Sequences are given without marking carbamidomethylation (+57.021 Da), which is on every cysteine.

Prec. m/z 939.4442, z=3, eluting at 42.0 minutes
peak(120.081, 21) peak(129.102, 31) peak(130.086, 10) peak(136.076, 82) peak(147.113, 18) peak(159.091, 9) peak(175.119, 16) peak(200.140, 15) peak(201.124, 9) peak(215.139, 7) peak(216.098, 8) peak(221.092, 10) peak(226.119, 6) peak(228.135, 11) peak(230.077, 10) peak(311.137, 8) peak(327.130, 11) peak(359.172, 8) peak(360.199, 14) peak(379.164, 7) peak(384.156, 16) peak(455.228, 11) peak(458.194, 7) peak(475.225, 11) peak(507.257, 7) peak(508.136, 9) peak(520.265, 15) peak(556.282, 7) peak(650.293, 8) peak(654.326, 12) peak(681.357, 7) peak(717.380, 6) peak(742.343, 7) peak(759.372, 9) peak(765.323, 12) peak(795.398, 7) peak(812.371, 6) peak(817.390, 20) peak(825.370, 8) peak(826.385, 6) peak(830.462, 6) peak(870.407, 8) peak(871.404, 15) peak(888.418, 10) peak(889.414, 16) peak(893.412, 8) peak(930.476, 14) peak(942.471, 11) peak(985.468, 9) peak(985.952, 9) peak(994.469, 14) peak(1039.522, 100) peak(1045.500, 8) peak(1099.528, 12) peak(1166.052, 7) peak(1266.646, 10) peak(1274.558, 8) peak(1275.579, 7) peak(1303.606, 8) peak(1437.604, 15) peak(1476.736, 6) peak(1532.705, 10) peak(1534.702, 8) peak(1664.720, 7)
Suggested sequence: KSQYFYIDNDM[Dioxidation]INIPFNYQDKK (fairly confident)
Mods: dioxidation on M11
Elemental formula: C128H186N30O40S
Monoisotopic mass: 2815.3163 Da
Precursor mass error: -2.0 ppm
Explained intensity: 62%
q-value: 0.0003
Annotated peaks: {"immonium F": 120.08, "y1-H2O": 129.10, "y1-NH3": 130.09, "immonium Y": 136.08, "y1": 147.11, "internal IN-CO": 200.14, "internal SQ": 216.10, "internal IN": 228.14, "internal DN": 230.08, "internal YF": 311.14, "internal PFN": 359.17, "internal SQY": 379.16, "b4": 507.26, "internal DNDM[Dioxidation]": 508.14, "y8^2": 520.27, "internal PFNYQ": 650.29, "b5": 654.33, "y5": 681.36, "internal PFNYQD": 765.32, "y6": 795.40, "b6": 817.39, "b14^2": 889.41, "b7": 930.48, "y7": 942.47, "y8": 1039.52, "b8": 1045.50, "y10": 1266.65, "b10": 1274.56, "b11": 1437.60, "b13": 1664.72}

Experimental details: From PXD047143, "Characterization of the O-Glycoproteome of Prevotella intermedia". Source organism: Prevotella intermedia ATCC 25611 = DSM 20706. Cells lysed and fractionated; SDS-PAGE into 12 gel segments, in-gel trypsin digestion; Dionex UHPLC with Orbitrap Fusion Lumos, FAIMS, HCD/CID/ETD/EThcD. The sample: strain: ATCC 25611. Proteolysis: trypsin. Measurements were performed with Orbitrap Fusion Lumos as the instrument.